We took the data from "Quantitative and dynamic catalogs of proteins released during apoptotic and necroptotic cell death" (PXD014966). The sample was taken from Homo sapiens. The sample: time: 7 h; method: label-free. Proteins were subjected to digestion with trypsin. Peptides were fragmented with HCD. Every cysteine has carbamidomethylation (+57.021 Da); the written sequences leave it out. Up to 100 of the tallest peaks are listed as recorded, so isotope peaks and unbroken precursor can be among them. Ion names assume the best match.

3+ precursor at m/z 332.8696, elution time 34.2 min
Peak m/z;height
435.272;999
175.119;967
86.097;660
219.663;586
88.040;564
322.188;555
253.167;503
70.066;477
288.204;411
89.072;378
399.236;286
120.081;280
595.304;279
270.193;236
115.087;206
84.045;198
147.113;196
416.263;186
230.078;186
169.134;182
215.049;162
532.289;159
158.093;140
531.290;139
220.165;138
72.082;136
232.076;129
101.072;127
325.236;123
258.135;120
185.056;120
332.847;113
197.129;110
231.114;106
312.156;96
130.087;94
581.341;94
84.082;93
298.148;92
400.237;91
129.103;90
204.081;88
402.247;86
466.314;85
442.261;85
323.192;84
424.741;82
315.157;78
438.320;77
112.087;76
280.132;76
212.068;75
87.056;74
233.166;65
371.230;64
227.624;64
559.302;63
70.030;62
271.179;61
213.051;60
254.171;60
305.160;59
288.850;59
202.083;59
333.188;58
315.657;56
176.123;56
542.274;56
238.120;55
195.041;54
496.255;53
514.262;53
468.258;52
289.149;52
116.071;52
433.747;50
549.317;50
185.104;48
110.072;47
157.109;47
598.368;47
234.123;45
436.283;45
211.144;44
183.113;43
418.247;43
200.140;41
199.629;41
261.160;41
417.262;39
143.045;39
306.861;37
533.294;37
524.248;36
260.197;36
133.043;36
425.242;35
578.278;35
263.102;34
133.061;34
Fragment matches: 175.119 -> y1+, 288.204 -> y2+, 416.263 -> y3+, 531.290 -> y4+, 442.261 -> y7++, 270.193 -> b2+, 466.314 -> b4+, 581.341 -> b5+, 157.109 -> y1-H2O+, 158.093 -> y1-NH3+, 271.179 -> y2-NH3+, 399.236 -> y3-NH3+, 514.262 -> y4-NH3+, 433.747 -> y7-NH3++, 253.167 -> b2-NH3+, 438.320 -> a4+, 312.156 -> int PVD, 468.258 -> int RPVD, 70.066 -> Imm-P, 72.082 -> Imm-V, 84.045 -> Imm-Q-NH3, 86.097 -> Imm-L/I, 88.040 -> Imm-D, 101.072 -> Imm-Q, 112.087 -> Imm-R-NH3, 176.123 -> y1+ 13C, 254.171 -> b2-NH3+ 13C, 400.237 -> y3-NH3+ 13C, 417.262 -> y3+ 13C
Best match: LRPVDQLR [confident]
PTMs: none; Calculated monoisotopic mass: 995.5876 Da; Share of listed intensity explained: 43%; Bonds covered: 6 of 7; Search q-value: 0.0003